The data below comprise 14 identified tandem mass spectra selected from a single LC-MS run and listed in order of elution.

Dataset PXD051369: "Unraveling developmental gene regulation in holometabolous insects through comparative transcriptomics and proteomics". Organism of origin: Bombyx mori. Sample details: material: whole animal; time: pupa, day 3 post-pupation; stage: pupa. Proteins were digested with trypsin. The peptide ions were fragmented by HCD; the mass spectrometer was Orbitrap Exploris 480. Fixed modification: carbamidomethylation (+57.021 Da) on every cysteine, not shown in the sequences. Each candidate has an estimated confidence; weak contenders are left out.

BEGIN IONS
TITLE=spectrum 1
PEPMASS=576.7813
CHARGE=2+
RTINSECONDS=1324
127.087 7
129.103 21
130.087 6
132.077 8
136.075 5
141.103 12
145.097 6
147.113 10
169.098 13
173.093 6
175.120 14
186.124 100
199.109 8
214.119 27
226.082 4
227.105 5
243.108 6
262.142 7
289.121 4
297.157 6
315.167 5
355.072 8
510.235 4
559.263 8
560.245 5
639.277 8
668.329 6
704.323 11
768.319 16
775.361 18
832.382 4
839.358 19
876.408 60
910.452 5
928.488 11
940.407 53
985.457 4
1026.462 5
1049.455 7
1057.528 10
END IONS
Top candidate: NQEIYKDDK
Estimated confidence: very likely, 90%
Next best: -
Annotation:
  129.10 y1-H2O
  130.09 y1-NH3
  136.08 Y immonium
  147.11 y1
  226.08 b2-NH3
  243.11 b2
  262.14 y2
  668.33 y5
  910.45 y7

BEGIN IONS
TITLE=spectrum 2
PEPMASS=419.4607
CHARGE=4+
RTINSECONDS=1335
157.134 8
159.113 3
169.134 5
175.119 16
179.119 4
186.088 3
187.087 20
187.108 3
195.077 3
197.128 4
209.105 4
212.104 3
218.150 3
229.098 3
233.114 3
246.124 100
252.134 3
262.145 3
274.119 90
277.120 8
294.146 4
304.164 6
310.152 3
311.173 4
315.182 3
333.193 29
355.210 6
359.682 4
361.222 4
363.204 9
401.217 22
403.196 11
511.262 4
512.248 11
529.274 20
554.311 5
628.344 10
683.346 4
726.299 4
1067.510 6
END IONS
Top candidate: LANTAHPDTAEAQHAK
Estimated confidence: very likely, 90%
Next best: -
Annotation:
  157.13 a2
  218.15 y2
  252.13 y7 3+
  355.21 y3
  554.31 y5
  683.35 y6
  1067.51 y10

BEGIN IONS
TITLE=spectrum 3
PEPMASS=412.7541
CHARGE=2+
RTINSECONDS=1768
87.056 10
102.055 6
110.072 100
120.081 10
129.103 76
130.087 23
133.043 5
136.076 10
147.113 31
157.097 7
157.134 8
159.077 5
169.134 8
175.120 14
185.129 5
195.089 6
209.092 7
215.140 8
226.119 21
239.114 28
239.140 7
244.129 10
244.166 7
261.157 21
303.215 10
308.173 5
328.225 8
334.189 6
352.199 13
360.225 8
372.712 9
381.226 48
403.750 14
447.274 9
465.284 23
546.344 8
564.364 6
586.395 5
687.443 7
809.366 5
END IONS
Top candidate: HTILVNK
Estimated confidence: very likely, 85%
Next best: HTLIVNK, long shot, 15%
Annotation for the first candidate:
  87.06 N immonium
  110.07 H immonium
  129.10 y1-H2O
  130.09 y1-NH3
  147.11 y1
  215.14 internal TI
  239.11 b2
  244.13 y2-NH3
  261.16 y2
  328.23 internal TIL
  334.19 b3-H2O
  352.20 b3
  360.23 y3
  403.75 precursor-H2O 2+
  447.27 b4-H2O
  465.28 b4
  546.34 b5-H2O
  586.40 y5
  687.44 y6

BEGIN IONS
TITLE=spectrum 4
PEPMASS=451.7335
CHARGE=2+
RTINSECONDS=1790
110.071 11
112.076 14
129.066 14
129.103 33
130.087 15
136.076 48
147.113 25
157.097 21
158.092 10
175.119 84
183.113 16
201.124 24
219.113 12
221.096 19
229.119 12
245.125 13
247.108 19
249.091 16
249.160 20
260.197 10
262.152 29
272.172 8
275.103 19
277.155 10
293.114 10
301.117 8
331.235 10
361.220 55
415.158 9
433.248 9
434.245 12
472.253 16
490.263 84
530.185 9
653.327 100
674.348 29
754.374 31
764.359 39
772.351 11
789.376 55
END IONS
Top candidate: LDNNDALK
Estimated confidence: near certain, 99%
Next best: -
Annotation:
  129.10 y1-H2O
  130.09 y1-NH3
  147.11 y1
  201.12 a2
  229.12 b2
  260.20 y2
  331.24 y3
  674.35 y6
  772.35 y7-NH3
  789.38 y7

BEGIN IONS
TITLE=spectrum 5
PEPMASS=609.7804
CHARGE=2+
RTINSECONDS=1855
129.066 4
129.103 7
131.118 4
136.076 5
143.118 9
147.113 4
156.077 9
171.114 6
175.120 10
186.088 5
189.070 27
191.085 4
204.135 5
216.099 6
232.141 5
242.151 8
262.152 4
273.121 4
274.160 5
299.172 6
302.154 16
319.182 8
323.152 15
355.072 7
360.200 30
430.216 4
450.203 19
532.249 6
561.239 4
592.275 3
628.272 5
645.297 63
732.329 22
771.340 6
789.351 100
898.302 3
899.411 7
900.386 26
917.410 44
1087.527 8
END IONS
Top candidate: TNSNQLNYQH
Estimated confidence: very likely, 90%
Next best: -
Annotation:
  136.08 Y immonium
  156.08 y1
  216.10 b2
  450.20 y7-NH3 2+
  561.24 y4
  899.41 y7-NH3
  917.41 b8-H2O

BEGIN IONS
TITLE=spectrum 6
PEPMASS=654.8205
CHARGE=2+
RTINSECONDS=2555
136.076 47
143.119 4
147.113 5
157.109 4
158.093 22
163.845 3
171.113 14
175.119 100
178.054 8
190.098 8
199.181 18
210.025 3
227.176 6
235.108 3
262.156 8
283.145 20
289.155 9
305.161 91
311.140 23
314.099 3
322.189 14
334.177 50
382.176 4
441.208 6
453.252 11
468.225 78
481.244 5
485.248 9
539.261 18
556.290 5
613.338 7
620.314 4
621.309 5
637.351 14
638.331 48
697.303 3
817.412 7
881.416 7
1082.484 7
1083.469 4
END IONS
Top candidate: LLEQQEEYEK
Estimated confidence: very likely, 90%
Next best: -
Annotation:
  136.08 Y immonium
  147.11 y1
  199.18 a2
  227.18 b2
  697.30 y5
  1082.48 y8

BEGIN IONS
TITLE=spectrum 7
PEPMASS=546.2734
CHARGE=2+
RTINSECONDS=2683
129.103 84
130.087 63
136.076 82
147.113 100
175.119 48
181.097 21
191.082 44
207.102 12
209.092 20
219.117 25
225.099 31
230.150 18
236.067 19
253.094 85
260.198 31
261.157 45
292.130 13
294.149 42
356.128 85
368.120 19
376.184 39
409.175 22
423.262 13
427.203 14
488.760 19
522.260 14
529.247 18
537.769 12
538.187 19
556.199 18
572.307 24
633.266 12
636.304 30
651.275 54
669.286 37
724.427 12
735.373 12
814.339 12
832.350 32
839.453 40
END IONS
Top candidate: DHDTSLYIK
Estimated confidence: near certain, 99%
Next best: -
Annotation:
  129.10 y1-H2O
  130.09 y1-NH3
  136.08 Y immonium
  147.11 y1
  225.10 a2
  253.09 b2
  260.20 y2
  368.12 b3
  423.26 y3
  488.76 y8 2+
  538.19 b5-H2O
  556.20 b5
  651.28 b6-H2O
  669.29 b6
  724.43 y6
  814.34 b7-H2O
  832.35 b7
  839.45 y7

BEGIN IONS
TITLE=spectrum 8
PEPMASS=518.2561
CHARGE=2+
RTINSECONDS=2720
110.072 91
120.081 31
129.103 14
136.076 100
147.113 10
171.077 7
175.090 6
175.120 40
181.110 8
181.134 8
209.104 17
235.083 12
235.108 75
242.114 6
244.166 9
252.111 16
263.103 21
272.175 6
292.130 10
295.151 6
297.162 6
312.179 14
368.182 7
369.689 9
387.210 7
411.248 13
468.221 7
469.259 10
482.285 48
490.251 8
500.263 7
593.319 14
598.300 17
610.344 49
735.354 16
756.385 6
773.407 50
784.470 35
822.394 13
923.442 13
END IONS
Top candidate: DFYQAVHR
Estimated confidence: near certain, 99%
Next best: -
Annotation:
  110.07 H immonium
  120.08 F immonium
  136.08 Y immonium
  175.12 y1
  235.11 a2
  263.10 b2
  292.13 internal YQ
  295.15 y2-NH3
  297.16 y5-NH3 2+
  312.18 y2
  387.21 y6 2+
  411.25 y3
  482.29 y4
  593.32 y5-NH3
  610.34 y5
  756.39 y6-NH3
  773.41 y6

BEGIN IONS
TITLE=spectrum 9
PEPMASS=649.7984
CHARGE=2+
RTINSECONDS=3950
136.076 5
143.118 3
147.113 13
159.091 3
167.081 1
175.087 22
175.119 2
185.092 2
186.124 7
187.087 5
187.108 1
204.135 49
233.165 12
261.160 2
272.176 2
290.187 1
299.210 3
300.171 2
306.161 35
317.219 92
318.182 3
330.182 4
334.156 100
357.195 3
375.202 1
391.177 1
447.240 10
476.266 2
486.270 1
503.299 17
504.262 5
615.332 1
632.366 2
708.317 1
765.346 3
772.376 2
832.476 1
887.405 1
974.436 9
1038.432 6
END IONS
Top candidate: FISDQWM[Oxidation]EAR
Estimated confidence: very likely, 90%
Next best: -
Annotation:
  159.09 W immonium
  175.12 y1
  233.17 a2
  261.16 b2
  330.18 b3-H2O
  375.20 y3
  708.32 y5
  772.38 y6-CH4SO
  887.41 y7-CH4SO
  974.44 y8-CH4SO
  1038.43 y8

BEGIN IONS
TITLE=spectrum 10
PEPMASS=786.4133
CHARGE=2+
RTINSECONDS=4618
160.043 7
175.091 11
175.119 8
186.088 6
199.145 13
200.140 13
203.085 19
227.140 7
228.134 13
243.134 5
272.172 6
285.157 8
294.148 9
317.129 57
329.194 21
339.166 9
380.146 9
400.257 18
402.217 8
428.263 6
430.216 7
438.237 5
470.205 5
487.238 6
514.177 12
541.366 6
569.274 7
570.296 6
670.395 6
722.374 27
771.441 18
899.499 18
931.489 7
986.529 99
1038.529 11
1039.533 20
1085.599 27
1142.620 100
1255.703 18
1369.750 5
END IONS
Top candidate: MANLGVSQTELVGPR
Estimated confidence: near certain, 99%
Next best: -
Annotation:
  175.09 a2
  175.12 y1
  186.09 internal AN
  200.14 internal NL-CO
  203.09 b2
  228.13 internal NL
  243.13 internal EL
  272.17 y2
  285.16 internal NLG
  317.13 b3
  329.19 y3
  402.22 a4
  428.26 y4
  430.22 b4
  470.21 b5-NH3
  487.24 b5
  569.27 b6-NH3
  670.40 y6
  771.44 y7
  899.50 y8
  986.53 y9
  1085.60 y10
  1142.62 y11
  1255.70 y12
  1369.75 y13

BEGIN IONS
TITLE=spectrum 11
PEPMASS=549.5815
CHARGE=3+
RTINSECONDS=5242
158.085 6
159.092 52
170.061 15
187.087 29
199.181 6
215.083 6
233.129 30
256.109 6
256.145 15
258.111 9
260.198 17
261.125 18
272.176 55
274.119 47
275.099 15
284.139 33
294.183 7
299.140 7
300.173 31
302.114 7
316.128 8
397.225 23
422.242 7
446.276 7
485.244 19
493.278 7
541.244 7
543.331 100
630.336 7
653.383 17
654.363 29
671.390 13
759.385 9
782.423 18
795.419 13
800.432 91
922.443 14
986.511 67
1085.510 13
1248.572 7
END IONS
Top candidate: DWPYYYEHAFGAK
Estimated confidence: near certain, 99%
Next best: -
Annotation:
  159.09 W immonium
  274.12 a2
  302.11 b2
  422.24 y4
  493.28 y5
  630.34 y6
  759.39 y7
  922.44 y8
  1085.51 y9
  1248.57 y10

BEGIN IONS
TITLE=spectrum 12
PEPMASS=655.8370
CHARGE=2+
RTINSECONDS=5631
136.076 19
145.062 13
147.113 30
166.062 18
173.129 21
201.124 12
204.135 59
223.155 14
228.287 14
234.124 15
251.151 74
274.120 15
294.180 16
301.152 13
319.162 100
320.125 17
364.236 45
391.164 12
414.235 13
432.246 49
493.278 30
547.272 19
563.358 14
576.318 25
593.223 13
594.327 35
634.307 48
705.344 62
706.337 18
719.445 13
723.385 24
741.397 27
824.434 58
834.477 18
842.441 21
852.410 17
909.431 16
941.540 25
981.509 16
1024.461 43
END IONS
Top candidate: ESIM[Oxidation]DGVGVLFK
Estimated confidence: very likely, 90%
Next best: -
Annotation:
  147.11 y1
  294.18 y2
  563.36 y5
  719.45 y7
  834.48 y8
  981.51 y9

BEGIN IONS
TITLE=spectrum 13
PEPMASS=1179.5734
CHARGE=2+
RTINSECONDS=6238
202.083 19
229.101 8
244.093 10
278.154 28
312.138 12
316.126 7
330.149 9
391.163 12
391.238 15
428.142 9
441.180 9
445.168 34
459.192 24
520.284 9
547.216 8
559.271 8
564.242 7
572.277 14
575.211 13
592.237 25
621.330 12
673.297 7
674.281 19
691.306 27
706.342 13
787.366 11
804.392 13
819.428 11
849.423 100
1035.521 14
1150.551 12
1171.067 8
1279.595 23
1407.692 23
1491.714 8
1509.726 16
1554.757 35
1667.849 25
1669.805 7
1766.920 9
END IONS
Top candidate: NSNEFVIFKEDSVPMTEIMK
Estimated confidence: near certain, 99%
Next best: -
Annotation:
  202.08 b2
  229.10 internal PM
  244.09 internal NE
  278.15 y2
  312.14 internal PMT-H2O
  316.13 b3
  330.15 internal PMT
  391.16 internal NEF
  391.24 y3
  428.14 b4-NH3
  445.17 b4
  459.19 internal PMTE
  520.28 y4
  564.24 a5
  572.28 internal PMTEI
  575.21 b5-NH3
  592.24 b5
  621.33 y5
  673.30 b6-H2O
  674.28 b6-NH3
  691.31 b6
  787.37 b7-NH3
  804.39 b7
  849.42 y7
  1035.52 y9
  1150.55 y10
  1171.07 precursor-NH3 2+
  1279.60 y11
  1407.69 y12
  1491.71 b13-H2O
  1509.73 b13
  1554.76 y13
  1667.85 y14
  1766.92 y15

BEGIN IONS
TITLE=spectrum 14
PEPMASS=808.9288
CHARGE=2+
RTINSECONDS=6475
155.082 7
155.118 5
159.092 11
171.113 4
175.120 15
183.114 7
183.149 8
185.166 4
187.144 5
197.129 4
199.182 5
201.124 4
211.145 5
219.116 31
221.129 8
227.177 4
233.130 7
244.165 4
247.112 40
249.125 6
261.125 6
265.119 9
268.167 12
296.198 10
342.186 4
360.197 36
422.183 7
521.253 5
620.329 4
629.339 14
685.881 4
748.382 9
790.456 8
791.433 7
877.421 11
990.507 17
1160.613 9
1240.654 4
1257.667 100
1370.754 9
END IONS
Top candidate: M[Oxidation]VLPGILEQVVSCR
Estimated confidence: near certain, 99%
Next best: -
Annotation:
  155.08 internal PG
  171.11 internal GI
  175.12 y1
  183.11 b2-CH4SO
  183.15 internal LP-CO
  199.18 internal IL-CO
  211.15 internal LP
  219.12 a2
  227.18 internal IL
  247.11 b2
  268.17 internal LPG
  296.20 b3-CH4SO
  342.19 b3-H2O
  360.20 b3
  422.18 y3
  521.25 y4
  629.34 y11 2+
  685.88 y12 2+
  748.38 y6
  877.42 y7
  990.51 y8
  1160.61 y10
  1257.67 y11
  1370.75 y12